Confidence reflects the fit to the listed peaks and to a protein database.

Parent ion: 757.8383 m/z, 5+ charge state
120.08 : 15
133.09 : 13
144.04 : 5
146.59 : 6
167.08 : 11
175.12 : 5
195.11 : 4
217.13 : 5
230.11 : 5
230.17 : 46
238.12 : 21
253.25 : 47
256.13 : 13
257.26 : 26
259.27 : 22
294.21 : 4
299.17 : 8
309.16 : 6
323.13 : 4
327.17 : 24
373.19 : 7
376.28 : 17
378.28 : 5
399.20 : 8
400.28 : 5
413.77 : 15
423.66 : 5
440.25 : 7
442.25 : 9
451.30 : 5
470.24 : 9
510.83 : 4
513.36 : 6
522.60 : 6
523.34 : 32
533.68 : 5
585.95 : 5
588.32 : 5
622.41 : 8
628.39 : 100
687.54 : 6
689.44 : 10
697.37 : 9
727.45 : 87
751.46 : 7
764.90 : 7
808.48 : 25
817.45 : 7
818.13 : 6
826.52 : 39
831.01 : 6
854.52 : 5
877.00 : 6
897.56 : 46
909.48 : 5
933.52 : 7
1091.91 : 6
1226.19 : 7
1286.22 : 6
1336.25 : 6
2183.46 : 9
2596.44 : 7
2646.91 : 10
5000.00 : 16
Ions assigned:
y1 +K[+229.1629] 376.28
y2 +F 523.34
y3 +V 622.41
y4 +E 751.46
y5 +G 808.48
y8^2 +K[+229.1629]VI 689.44
y11^2 +EMD 877.00
b2 +[+229.1629]-VA 400.28
b3 +L 513.36
b4 +D 628.39
b5 +V 727.45
b6 +V 826.52
b7 +A 897.56
internal-PP 195.11
internal-SAA 230.11
internal-APS-H2O 238.12
internal-APS 256.13
internal-AVQ 299.17
internal-APSA 327.17
internal-PFGA 373.19
internal-PPFG 399.20
internal-PSAAL 440.25
internal-PPFGA 470.24
immonium F 120.08
intact tag 230.17
Sequence: [+229.1629]-VALDVVAPSAALPPFGAVQEMDK[+229.1629]VIGEVFK[+229.1629]
Probability correct: 0.90
Mods: a TMT 6/10/11-plex tag on the N-terminus, a TMT 6/10/11-plex tag on K23 and a TMT 6/10/11-plex tag on K30; Chemical formula: C167[13C]12H289N36[15N]3O47S; Matched intensity: 62%; Bond coverage: 13 of 29; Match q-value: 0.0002; From protein: EF-hand domain-containing protein (KIW84_074077, A0A9D4VT33); Protein positions: 275-304; Taxon: Pisum sativum; Observed mass: 3784.155 Da; Residues the ladder does not order: V1-A2, P8-Q19, E20-D22, K23-I25

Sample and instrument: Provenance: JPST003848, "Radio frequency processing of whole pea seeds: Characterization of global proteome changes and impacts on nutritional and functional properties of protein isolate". The sample derives from Lathyrus oleraceus subsp. oleraceus. Recorded for this sample: material: seed protein isolate. Proteins were cut into peptides with trypsin. Spectra from Q Exactive.